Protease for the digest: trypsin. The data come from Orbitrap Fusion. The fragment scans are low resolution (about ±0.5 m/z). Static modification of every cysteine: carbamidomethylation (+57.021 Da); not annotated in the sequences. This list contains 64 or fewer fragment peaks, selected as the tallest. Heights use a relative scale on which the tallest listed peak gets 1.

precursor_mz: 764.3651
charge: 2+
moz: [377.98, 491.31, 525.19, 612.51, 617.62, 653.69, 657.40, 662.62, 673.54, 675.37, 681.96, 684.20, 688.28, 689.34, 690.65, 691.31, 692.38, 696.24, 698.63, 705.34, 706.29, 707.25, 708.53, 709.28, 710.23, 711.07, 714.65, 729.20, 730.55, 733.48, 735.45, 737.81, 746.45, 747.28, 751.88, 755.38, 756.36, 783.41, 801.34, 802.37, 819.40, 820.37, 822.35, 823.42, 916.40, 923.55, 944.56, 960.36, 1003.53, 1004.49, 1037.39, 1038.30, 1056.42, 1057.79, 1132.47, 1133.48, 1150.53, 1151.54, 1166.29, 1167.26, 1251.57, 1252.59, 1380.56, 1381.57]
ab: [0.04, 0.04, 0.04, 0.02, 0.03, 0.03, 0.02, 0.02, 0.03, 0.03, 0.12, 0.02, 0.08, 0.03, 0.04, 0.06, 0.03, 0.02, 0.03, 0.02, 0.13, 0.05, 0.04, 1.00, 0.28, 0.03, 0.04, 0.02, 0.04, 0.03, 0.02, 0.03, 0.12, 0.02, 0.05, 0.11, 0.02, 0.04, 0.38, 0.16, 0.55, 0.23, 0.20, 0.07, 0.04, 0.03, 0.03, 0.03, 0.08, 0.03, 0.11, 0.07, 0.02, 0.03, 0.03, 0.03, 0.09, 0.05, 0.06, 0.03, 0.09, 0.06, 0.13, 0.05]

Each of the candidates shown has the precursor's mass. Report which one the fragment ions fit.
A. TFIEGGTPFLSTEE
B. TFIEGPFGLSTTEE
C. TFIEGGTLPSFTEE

The peptide is TFIEGGTLPSFTEE (C).

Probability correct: 99%
Marked peaks:
377.98: y3
491.31: b4
525.19: y4
688.28: b7-H2O
689.34: b7-H2O M+1
691.31: y6-H2O
692.38: y6-H2O M+1
706.29: b7
707.25: b7 M+1
709.28: y6
710.23: y6 M+1
755.38: precursor-H2O(2+)
801.34: b8-H2O
802.37: b8-H2O M+1
819.40: b8
820.37: b8 M+1
822.35: y7
823.42: y7 M+1
916.40: b9
1003.53: b10
1004.49: b10 M+1
1037.39: y10
1038.30: y10 M+1
1132.47: b11-H2O
1150.53: b11
1151.54: b11 M+1
1251.57: b12
1252.59: b12 M+1
1380.56: b13
1381.57: b13 M+1